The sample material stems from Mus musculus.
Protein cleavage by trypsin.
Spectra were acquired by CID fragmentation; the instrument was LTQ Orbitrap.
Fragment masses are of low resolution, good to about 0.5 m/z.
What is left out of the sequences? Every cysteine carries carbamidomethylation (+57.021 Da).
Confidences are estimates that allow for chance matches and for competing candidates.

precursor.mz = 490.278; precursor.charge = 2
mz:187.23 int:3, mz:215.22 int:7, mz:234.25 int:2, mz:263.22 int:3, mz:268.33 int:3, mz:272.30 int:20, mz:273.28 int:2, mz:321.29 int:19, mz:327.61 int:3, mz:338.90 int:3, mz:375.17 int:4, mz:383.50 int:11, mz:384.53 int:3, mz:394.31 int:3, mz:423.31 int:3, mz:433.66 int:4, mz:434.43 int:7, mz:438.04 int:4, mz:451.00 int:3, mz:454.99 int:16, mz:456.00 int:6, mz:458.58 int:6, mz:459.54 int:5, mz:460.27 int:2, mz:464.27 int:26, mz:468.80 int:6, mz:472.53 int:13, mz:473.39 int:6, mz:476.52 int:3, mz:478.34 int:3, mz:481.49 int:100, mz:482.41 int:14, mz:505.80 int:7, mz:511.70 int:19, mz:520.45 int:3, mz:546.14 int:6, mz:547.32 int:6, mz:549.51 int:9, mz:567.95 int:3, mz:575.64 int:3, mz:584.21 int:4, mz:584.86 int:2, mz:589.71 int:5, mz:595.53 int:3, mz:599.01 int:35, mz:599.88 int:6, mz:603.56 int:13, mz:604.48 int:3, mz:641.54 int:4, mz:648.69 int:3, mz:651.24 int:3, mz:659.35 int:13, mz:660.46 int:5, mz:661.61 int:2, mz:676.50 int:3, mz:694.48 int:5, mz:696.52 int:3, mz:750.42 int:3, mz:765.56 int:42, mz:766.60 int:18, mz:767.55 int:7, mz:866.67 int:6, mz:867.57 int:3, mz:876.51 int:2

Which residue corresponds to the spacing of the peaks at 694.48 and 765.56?
Here the gap is 71.08, a match for alanine (A) with its residue mass of 71.04.

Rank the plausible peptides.
1. LTAM[+15.9949]LISSK - almost certain

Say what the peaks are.
234.25 y(2)+
321.29 y(3)+
434.43 y(4)+
694.48 y(6)+
765.56 y(7)+
383.50 y(7)++
866.67 y(8)+
215.22 b(2)+
659.35 b(6)+
676.50 y(6)-H2O+
268.33 b(3)-H2O+
641.54 b(6)-H2O+
187.23 a(2)+
481.49 p-H2O++
660.46 b(6)+ M+1
766.60 y(7)+ M+1
867.57 y(8)+ M+1

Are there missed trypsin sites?
No.

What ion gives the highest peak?
The signal at m/z 481.49 is annotated p-H2O++: the whole peptide after loss of water.

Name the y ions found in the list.
y2, y3, y4, y6, y7 and y8.